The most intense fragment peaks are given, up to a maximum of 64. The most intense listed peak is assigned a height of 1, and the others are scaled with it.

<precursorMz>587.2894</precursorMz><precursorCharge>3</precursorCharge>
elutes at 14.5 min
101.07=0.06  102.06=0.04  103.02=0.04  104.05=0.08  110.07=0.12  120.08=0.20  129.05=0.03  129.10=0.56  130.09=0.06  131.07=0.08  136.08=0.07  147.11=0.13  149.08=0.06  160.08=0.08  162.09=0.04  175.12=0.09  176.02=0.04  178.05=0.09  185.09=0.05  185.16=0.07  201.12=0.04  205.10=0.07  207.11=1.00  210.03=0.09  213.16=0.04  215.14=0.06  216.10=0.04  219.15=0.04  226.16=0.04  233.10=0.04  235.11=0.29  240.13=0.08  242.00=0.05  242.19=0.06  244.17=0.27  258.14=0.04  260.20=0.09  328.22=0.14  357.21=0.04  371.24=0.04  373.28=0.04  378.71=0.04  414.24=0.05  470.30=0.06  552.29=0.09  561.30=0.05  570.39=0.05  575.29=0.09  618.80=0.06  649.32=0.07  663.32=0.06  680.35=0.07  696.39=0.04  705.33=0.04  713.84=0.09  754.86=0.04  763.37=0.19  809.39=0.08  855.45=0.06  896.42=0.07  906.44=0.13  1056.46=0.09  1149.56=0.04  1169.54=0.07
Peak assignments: 207.11 a2, 129.10 y1-H2O, 235.11 b2, 244.17 y2, 120.08 immonium F, 763.37 y13²⁺, 147.11 y1, 110.07 immonium H, 552.29 y5, 1056.46 y9, 713.84 y12²⁺, 240.13 internal-EK-H2O, 809.39 y7, 649.32 y11²⁺, 896.42 y8, 680.35 y6, 1169.54 y10, 130.09 y1-NH3, 663.32 y6-NH3, 470.30 internal-VEKL, 242.19 internal-KL, 101.07 immonium Q, 357.21 internal-VEK, 754.86 y13-NH3²⁺, 705.33 y12-NH3²⁺, 102.06 immonium E, 258.14 internal-EK, 226.16 y2-H2O
Rank 1: SFVEKLC[+57.0215]SEQGNHPK
Confidence: 99%
Also possible: n/a
Modifications: carbamidomethylation on C7
Formula: C75H118N22O25S
Mass error: +5.9 ppm
Backbone bonds with an ion: 11 of 14
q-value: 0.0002
Protein's organism: Mus musculus
Order taken from the database: S1-F2, G11-H13

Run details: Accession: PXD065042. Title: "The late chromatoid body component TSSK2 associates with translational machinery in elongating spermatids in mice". The origin of the sample is Mus musculus. Experimental condition: strain: C57BL/6; material: testis lysate; treatment: anti-TSSK2 immunoprecipitation; extract: co-immunoprecipitation on Protein G beads. The peptides come from proteins digested with trypsin. Instrument used: Q Exactive HF. Fragmentation used: HCD.